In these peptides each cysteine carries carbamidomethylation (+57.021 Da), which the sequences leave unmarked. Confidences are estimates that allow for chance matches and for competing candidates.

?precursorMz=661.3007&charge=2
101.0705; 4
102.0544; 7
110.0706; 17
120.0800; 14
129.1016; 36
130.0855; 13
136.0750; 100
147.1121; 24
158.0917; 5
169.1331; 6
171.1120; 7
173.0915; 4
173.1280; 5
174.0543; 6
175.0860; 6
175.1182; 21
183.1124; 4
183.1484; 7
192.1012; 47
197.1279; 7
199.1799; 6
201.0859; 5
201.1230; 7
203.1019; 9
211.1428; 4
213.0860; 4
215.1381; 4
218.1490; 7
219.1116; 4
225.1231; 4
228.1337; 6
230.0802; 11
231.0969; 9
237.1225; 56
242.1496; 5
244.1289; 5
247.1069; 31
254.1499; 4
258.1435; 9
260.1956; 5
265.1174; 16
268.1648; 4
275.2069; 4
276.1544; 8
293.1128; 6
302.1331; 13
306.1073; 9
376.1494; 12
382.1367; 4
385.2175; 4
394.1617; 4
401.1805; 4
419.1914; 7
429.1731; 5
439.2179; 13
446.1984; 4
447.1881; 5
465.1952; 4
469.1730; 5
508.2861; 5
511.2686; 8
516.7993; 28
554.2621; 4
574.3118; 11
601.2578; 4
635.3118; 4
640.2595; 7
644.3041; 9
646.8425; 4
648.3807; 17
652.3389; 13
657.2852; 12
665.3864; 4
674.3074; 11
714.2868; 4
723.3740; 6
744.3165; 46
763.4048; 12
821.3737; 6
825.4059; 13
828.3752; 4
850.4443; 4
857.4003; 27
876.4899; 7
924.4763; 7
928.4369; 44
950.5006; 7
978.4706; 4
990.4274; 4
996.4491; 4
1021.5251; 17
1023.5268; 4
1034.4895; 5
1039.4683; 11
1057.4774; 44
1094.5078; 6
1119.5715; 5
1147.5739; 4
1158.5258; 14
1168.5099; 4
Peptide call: YTEALSW[+31.9898]YEK
Conf.: 0.90
Mods: dioxidation on W7; Theoretical neutral mass: 1320.5874 Da; Matched intensity: 57%; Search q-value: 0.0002; Neutral mass: 1320.587 Da
Ion assignments: 136.08 (Imm-Y), 237.12 (a2), 744.32 (y5), 1057.48 (y8), 928.44 (y7), 129.10 (y1-H2O), 247.11 (b2-H2O), 857.40 (y6), 147.11 (y1), 265.12 (b2), 1158.53 (y9), 439.22 (y3), 302.13 (TEA internal), 130.09 (y1-NH3), 657.29 (y4), 376.15 (b3-H2O), 1039.47 (y8-H2O), 306.11 (SW[+31.9898] internal), 203.10 (TE-CO internal), 231.10 (TE internal), 258.14 (y2-H2O), 276.15 (y2), 201.12 (LS internal), 640.26 (y4-NH3), 102.05 (Imm-E), 419.19 (LSW[+31.9898] internal), 293.11 (YE internal), 201.09 (EA internal), 173.13 (LS-CO internal), 469.17 (SW[+31.9898]Y internal), 447.19 (b4-H2O), 401.18 (LSW[+31.9898]-H2O internal), 382.14 (W[+31.9898]Y internal), 213.09 (TE-H2O internal), 173.09 (EA-CO internal), 394.16 (b3), 465.20 (b4), 183.11 (LS-H2O internal)

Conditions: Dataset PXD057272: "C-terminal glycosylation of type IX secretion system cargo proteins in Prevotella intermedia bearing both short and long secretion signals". The biological source of the sample is Prevotella intermedia ATCC 25611 = DSM 20706. Sample conditions: strain: ATCC 25611; medium: brain-heart infusion and tryptic soy broth with hemin, vitamin K and cysteine; time: 24 h growth. Proteins were cut into peptides with trypsin. MS/MS acquired on Orbitrap Fusion Lumos.